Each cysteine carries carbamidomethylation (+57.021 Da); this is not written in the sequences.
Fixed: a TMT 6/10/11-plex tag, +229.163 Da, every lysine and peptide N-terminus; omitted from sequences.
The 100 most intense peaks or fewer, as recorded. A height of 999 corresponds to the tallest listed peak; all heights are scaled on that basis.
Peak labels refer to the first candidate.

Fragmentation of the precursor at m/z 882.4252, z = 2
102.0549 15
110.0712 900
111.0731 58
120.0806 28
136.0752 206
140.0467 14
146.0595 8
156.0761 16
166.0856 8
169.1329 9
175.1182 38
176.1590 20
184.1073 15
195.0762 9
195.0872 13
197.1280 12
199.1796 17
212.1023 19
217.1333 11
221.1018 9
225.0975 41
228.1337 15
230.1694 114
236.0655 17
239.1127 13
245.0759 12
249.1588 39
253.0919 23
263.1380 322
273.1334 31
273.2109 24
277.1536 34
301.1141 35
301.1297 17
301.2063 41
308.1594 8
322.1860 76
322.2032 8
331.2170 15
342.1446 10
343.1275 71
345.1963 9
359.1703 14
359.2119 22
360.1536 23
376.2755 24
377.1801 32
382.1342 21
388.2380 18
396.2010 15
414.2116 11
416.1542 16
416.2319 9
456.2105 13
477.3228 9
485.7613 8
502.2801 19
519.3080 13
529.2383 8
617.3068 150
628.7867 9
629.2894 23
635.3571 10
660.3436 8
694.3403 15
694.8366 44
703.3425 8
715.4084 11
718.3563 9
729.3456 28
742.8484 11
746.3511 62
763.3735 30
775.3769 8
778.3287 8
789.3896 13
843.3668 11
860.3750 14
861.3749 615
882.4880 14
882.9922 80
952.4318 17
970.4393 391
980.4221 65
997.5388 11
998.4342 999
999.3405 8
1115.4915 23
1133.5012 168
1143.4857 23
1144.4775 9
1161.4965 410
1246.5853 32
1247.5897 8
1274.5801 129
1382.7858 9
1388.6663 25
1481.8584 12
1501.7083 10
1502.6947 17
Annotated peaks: {"166.0856": "y1", "263.1380": "y2", "377.1801": "y3", "301.2063": "b1", "388.2380": "b2", "502.2801": "b3", "617.3068": "b4", "746.3511": "b5", "861.3749": "b6", "998.4342": "b7", "1161.4965": "b8", "1274.5801": "b9", "694.3403": "b10^2", "1501.7083": "b11", "359.1703": "y3-H2O", "360.1536": "y3-NH3", "843.3668": "b6-H2O", "980.4221": "b7-H2O", "1143.4857": "b8-H2O", "628.7867": "b9-H2O^2", "742.8484": "b11-NH3^2", "273.2109": "a1", "718.3563": "a5", "970.4393": "a7", "1133.5012": "a8", "1246.5853": "a9", "184.1073": "internal-NP-CO", "212.1023": "internal-NP", "225.0975": "internal-DH-CO", "228.1337": "internal-LN", "245.0759": "internal-DE", "249.1588": "internal-YL-CO", "253.0919": "internal-DH", "273.1334": "internal-HY-CO", "277.1536": "internal-YL", "301.1297": "internal-HY", "382.1342": "internal-EDH", "414.2116": "internal-HYL", "416.1542": "internal-DHY", "529.2383": "internal-DHYL", "102.0549": "imm(E)", "110.0712": "imm(H)", "120.0806": "imm(F)", "136.0752": "imm(Y)", "230.1694": "whole tag", "111.0731": "imm(H) M+1", "1247.5897": "a9 M+1"}
Proposed sequence: ASNDEDHYLLNPF
Confidence: firm
PTMs: only the fixed ones; Precursor error: -0.4 ppm; Backbone bonds with an ion: 12 of 12; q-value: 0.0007; Neutral mass: 1762.836 Da; Stretches of unproven order: none

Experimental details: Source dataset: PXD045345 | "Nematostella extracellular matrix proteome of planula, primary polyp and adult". The sample was prepared from Nematostella vectensis. Sample conditions: material: decellularized mesoglea (extracellular matrix). The protease used was trypsin. Data acquired on Q Exactive.